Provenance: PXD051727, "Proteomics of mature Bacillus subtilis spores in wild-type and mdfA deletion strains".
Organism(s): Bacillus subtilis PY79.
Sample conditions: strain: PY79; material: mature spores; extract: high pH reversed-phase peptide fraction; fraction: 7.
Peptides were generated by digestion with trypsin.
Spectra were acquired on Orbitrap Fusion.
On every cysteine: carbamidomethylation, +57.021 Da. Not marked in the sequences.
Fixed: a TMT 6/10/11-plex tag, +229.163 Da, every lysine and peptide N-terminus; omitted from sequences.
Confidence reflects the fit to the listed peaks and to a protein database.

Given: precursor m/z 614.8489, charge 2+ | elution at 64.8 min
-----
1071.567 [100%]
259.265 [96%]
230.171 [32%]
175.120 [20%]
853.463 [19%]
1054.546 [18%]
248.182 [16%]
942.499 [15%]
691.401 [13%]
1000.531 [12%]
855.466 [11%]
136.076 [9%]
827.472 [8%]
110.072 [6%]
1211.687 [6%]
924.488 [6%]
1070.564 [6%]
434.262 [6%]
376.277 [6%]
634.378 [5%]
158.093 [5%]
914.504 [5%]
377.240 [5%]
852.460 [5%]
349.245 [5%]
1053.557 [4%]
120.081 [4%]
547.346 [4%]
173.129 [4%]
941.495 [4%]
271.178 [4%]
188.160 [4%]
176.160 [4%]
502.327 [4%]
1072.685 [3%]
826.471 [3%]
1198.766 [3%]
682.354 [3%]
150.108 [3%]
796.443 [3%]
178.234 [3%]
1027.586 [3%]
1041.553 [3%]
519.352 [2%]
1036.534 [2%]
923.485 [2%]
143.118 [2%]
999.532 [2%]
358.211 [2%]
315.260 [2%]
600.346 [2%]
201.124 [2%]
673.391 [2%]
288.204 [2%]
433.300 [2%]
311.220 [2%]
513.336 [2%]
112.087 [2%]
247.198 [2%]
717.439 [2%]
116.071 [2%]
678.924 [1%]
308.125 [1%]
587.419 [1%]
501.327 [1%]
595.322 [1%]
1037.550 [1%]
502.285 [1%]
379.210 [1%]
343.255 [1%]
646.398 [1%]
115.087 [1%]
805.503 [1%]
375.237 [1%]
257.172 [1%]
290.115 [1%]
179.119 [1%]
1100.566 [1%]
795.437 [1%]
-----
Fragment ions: y1 at 175.120, y2 at 288.204, y3 at 375.237, y5 at 595.322, y6 at 682.354, y7 at 795.437, y8 at 852.460, b1 at 377.240, b2 at 434.262, b3 at 547.346, b4 at 634.378, b5 at 691.401, b7 at 941.495, y1-NH3 at 158.093, y2-NH3 at 271.178, y3-NH3 at 358.211, b5-H2O at 673.391, b7-H2O at 923.485, a1 at 349.245, a3 at 519.352, Imm-R-NH3 at 112.087, Imm-F at 120.081, Imm-Y at 136.076, tag ion at 230.171
Possible sequences:
1. FGLSGYSLR, 0.99
PTMs: only the fixed ones
Monoisotopic mass: 1227.6815 Da
Precursor mass error: +1.5 ppm
Bond coverage: 8 of 8
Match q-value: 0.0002
Source protein: Three component toxin-antitoxin-antitoxin system antitoxin SpoIISC (spoIISC, A0A8I1WGL5)
Protein positions: 21-29
Neutral mass: 1227.683 Da